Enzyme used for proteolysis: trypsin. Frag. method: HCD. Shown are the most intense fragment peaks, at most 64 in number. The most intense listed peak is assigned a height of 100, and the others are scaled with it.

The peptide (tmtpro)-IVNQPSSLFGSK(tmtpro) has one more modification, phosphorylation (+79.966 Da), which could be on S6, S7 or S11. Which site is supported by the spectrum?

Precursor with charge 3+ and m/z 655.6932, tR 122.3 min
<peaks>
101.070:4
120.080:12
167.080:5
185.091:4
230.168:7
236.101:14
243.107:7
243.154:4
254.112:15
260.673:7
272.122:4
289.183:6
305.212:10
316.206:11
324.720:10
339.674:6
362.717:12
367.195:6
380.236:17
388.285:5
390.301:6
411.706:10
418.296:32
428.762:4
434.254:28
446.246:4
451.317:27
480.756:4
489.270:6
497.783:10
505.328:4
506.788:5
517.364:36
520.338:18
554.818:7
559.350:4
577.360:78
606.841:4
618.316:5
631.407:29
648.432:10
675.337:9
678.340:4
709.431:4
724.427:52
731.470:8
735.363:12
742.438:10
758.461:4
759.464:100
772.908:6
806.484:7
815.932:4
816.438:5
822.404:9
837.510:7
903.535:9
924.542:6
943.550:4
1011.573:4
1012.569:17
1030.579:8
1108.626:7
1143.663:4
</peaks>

For y4++ at 411.706, y3 at 675.337 and y4 at 822.404, S11 gives a match and placement on S7 gives none. S11 accounts for y4++ at 411.706, y3 at 675.337 and y4 at 822.404, which S6 cannot do. The modification is placed on S11, which gives (tmtpro)-IVNQPSSLFGS(ph)K(tmtpro).

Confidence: high, 99%
Peak annotations:
| m/z | ion |
|---|---|
| 101.070 | Q immonium |
| 120.080 | F immonium |
| 167.080 | int PS-H2O |
| 185.091 | int PS |
| 243.107 | int NQ |
| 254.112 | int PSS-H2O |
| 260.673 | y2-H3PO4++ |
| 272.122 | int PSS |
| 289.183 | y3-H3PO4++ |
| 305.212 | cleaved tag |
| 362.717 | y4-H3PO4++ |
| 390.301 | a1 |
| 411.706 | y4++ |
| 418.296 | b1 |
| 451.317 | y1 |
| 517.364 | b2 |
| 520.338 | y2-H3PO4 |
| 554.818 | y8-H3PO4++ |
| 577.360 | y3-H3PO4 |
| 618.316 | y2 |
| 631.407 | b3 |
| 675.337 | y3 |
| 724.427 | y4-H3PO4 |
| 731.470 | a4 |
| 742.438 | b4-NH3 |
| 759.464 | b4 |
| 822.404 | y4 |
| 837.510 | y5-H3PO4 |
| 924.542 | y6-H3PO4 |
| 943.550 | b6 |
| 1011.573 | y7-H3PO4 |
| 1012.569 | b7-H2O |
| 1030.579 | b7 |
| 1108.626 | y8-H3PO4 |
| 1143.663 | b8 |